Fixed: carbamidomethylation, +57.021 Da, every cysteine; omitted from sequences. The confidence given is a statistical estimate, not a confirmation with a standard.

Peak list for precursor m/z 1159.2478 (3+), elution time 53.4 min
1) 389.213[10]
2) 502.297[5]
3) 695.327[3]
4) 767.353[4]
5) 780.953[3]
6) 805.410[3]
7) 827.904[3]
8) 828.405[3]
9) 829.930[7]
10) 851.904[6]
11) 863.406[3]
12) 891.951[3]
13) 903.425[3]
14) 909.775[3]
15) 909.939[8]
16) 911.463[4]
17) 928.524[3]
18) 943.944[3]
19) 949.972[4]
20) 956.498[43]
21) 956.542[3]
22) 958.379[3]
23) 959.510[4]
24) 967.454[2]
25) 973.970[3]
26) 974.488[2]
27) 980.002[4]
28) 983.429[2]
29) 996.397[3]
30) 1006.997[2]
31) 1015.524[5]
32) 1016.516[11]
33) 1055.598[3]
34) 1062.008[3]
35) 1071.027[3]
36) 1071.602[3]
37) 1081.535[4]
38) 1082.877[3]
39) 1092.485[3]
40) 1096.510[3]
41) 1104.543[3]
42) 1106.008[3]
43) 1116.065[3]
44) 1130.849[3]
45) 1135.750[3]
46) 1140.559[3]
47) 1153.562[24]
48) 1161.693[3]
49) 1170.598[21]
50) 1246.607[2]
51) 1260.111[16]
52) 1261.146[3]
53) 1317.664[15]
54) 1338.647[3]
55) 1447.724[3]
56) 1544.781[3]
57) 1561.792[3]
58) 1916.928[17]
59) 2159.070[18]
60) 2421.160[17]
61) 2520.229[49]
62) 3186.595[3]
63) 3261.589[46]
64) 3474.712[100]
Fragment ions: 389.213 [y3 +VDR], 502.297 [y4 +I], 1170.598 [y10], 1317.664 [y11 +F], 829.930 [y14++ +VLE], 911.463 [y15++ +Y], 3261.589 [y29], 828.405 [b8], 956.498 [b9 +K], 827.904 [b16++], 1916.928 [b18 +YV], 1015.524 [b19++ +L], 2159.070 [b20 +E], 1153.562 [b21++ +F], 2421.160 [b22 +D], 2520.229 [b23 +V], 3186.595 [b29], 949.972 [b18-H2O++], 1006.997 [b19-NH3++], 1071.027 [b20-H2O++]
Peptide: TIPQADAMKEAGINVDYVLEFDVPDELIVDR
Estimated confidence: fairly high
PTMs: none
Formula: C154H243N37O52S
Mass error: -0.4 ppm
Explained intensity: 54%
Cleavages seen: 14 of 30
Protein: Adenylate kinase (adk, P69442)
Order taken from the database: T1-I2, P3-M8, E10-D16, P24-L27, D30-R31

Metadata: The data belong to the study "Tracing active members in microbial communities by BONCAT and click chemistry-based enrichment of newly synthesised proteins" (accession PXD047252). The study's record names Saccharomyces cerevisiae and Escherichia coli str. K-12 substr. W3110. Enzyme used for proteolysis: trypsin. Acquisition instrument: Bruker Daltonics timsTOF series.